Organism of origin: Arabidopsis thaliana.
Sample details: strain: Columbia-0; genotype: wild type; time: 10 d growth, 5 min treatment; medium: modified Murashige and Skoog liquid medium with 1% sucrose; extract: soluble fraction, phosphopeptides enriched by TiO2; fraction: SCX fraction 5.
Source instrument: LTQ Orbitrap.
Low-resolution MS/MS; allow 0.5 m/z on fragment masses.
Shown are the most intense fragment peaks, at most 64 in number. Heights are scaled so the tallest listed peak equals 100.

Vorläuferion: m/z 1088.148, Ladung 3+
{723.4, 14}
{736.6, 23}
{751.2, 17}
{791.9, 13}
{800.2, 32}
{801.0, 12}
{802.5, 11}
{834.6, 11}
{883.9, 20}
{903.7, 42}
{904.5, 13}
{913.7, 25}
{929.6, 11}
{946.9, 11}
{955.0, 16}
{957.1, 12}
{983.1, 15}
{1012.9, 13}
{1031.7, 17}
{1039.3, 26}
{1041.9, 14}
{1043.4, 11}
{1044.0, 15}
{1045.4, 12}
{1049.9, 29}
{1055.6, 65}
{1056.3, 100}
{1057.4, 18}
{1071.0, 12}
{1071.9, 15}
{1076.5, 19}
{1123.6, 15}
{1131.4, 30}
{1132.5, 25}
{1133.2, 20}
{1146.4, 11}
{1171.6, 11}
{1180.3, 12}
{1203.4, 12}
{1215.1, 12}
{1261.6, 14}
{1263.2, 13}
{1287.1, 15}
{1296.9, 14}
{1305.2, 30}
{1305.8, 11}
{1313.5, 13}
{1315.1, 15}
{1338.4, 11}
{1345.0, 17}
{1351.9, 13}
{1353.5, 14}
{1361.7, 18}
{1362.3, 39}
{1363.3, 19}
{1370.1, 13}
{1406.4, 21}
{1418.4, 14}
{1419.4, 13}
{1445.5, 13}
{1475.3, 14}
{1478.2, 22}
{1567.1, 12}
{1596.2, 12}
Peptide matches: unassigned